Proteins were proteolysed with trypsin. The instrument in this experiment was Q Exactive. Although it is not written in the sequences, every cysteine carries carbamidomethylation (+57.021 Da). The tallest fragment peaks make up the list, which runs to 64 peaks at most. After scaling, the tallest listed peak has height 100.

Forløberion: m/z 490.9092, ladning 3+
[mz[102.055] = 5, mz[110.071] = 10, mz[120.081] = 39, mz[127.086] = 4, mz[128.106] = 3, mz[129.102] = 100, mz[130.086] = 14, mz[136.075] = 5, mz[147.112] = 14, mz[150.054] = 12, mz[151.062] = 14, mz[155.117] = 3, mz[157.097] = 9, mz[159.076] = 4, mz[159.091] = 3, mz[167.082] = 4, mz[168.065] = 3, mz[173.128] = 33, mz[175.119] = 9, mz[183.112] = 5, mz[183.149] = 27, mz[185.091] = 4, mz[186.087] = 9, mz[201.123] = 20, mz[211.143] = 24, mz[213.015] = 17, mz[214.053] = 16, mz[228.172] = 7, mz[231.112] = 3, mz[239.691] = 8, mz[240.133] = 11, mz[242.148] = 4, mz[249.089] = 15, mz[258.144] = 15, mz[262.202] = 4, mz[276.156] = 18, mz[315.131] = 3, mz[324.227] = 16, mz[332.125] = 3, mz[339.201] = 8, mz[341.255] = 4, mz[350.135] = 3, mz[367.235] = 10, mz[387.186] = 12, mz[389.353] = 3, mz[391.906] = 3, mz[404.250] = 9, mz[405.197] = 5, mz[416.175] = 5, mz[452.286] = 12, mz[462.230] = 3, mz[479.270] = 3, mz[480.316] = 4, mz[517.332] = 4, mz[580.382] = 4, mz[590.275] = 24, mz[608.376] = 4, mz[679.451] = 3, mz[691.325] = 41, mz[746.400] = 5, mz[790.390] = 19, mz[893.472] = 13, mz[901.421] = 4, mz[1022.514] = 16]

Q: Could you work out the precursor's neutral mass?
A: A neutral mass of 1469.706 Da follows from (m/z − 1.00728) × 3.

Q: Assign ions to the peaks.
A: 102.055 = imm. E | 120.081 = imm. F | 129.102 = y1-H2O | 130.086 = y1-NH3 | 147.112 = y1 | 185.091 = b2-CH4SO | 249.089 = b2 | 258.144 = y2-H2O | 276.156 = y2 | 332.125 = b3-H2O | 350.135 = b3 | 404.250 = y3 | 517.332 = y4 | 746.400 = y6 | 893.472 = y7 | 1022.514 = y8

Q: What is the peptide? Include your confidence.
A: TM(ox)TVEFDNLKEK - 99%
Looks chimeric with: VKPLLQVTGQEEK/3 at m/z 490.28, with 228.172 = b2 | 405.197 = y3 | 590.275 = y5 | 679.451 = b6 | 691.325 = y6 | 790.390 = y7